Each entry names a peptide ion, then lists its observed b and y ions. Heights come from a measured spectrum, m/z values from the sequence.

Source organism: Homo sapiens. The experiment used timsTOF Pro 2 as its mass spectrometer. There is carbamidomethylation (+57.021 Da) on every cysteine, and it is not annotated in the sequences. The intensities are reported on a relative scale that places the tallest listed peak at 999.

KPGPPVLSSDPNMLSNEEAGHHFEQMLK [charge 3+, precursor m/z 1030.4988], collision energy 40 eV
283.18 553 b3
380.23 999 b4
950.94 540 y16++
978.53 622 b10
982.48 961 b19++
1056.49 157 y18++
1079.52 553 b21++
1126.55 339 y9

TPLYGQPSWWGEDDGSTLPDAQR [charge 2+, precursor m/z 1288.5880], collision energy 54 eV
475.26 999 b4
586.29 384 y5
660.34 630 b6
800.43 599 y7
1030.50 730 b9
1059.51 92 y10
1216.58 592 b10
1546.68 500 y14

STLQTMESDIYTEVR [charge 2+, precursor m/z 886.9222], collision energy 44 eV
274.19 158 y2
302.17 115 b3
403.23 325 y3
430.23 285 b4
504.28 478 y4
531.28 441 b5
662.32 230 b6
667.34 567 y5
780.43 527 y6
791.36 145 b7
878.39 142 b8
895.45 272 y7
982.48 521 y8
993.42 57 b9
1106.50 64 b10
1111.53 999 y9
1242.57 331 y10
1269.57 47 b11
1343.61 270 y11
1471.67 46 y12
1584.76 43 y13

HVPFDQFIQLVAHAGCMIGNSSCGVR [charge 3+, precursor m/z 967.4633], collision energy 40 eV
237.13 269 b2
491.24 820 y4
665.30 434 y6
753.32 682 y14++
779.35 62 y7
788.84 999 y15++
802.42 765 b14++
830.93 806 b15++
836.37 262 y8
838.38 393 y16++
949.45 310 y9
958.95 434 y18++
984.49 379 b8
1033.01 730 b18++
1080.49 772 y10
1112.55 331 b9
1210.57 572 y22++
1225.64 655 b10
1240.52 834 y11
1297.54 517 y12
1332.63 400 y24++
1368.58 76 y13

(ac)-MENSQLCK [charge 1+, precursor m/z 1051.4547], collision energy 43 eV
420.23 677 y3
504.18 999 b4
745.32 989 b6
749.36 489 y6
878.40 645 y7

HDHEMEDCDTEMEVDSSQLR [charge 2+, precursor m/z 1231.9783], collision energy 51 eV
390.15 717 b3
519.19 765 b4
590.33 999 y5
650.24 689 b5
779.28 593 b6

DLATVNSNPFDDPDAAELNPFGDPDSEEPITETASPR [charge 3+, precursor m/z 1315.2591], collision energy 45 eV
300.16 639 b3
359.20 539 y3
430.24 346 y4
500.27 480 b5
531.29 566 y5
660.33 886 y6
761.38 826 y7
764.86 999 y14++
815.39 406 b8
850.88 480 y16++
971.52 513 y9
972.94 519 y18++
1086.51 626 y20++
1100.56 386 y10
1289.56 293 b12
1316.63 73 y12
1385.62 173 y26++
1528.71 406 y14

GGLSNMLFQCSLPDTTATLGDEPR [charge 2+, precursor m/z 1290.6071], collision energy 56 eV
272.17 309 y2
401.21 999 y3
560.25 501 b6
573.26 385 y5
673.33 226 b7
686.35 222 y6
787.39 481 y7
820.40 313 b8
858.43 42 y8
948.46 343 b9
959.48 238 y9
1060.53 88 y10
1108.49 88 b10
1272.61 242 y12
1308.61 242 b12
1385.69 171 y13
1472.72 426 y14

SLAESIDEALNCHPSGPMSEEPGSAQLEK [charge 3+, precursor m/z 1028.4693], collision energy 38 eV
201.12 676 b2
276.16 999 y2
401.20 460 b4
488.24 511 b5
716.35 664 b7
829.44 380 y8
845.39 601 b8
916.43 664 b9
958.48 505 y9
1027.95 142 y19++
1029.51 562 b10
1063.46 568 b20++
1084.49 409 y20++
1120.01 568 y21++
1127.98 551 b21++
1143.55 630 b11
1184.53 528 y22++
1242.04 704 y23++
1406.62 193 y26++

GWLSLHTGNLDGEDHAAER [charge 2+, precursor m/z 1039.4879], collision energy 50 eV
244.11 696 b2
357.19 999 b3
375.20 58 y3
583.29 864 y5
694.37 716 b6
698.32 670 y6
795.41 445 b7
884.39 774 y8
1194.59 612 b11
1380.65 458 b13
1521.67 425 y14

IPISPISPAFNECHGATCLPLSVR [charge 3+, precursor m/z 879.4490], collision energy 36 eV
411.26 465 b4
571.36 344 y5
621.40 554 b6
684.44 471 y6
708.43 719 b7
844.47 465 y7
916.43 528 y16++
945.52 242 y8
964.96 999 y17++
1008.47 566 y18++
1073.58 261 y10
1113.54 528 y20++
1157.06 936 y21++
1266.67 471 b12

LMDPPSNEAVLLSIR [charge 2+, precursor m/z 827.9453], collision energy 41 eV
360.16 892 b3
488.32 908 y4
554.26 768 b5
601.40 999 y5
700.47 520 y6
755.34 809 b7
771.51 479 y7
884.38 371 b8
900.55 479 y8
1014.59 685 y9
1101.63 801 y10
1167.57 801 b11
1198.68 595 y11
1295.73 512 y12

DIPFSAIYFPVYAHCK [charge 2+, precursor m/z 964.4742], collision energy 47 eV
515.24 601 y4
631.31 552 b6
744.39 999 b7
777.37 869 y6
874.42 658 y7
1021.49 625 y8
1054.52 447 b9
1151.58 252 b10
1184.56 707 y9
1297.64 942 y10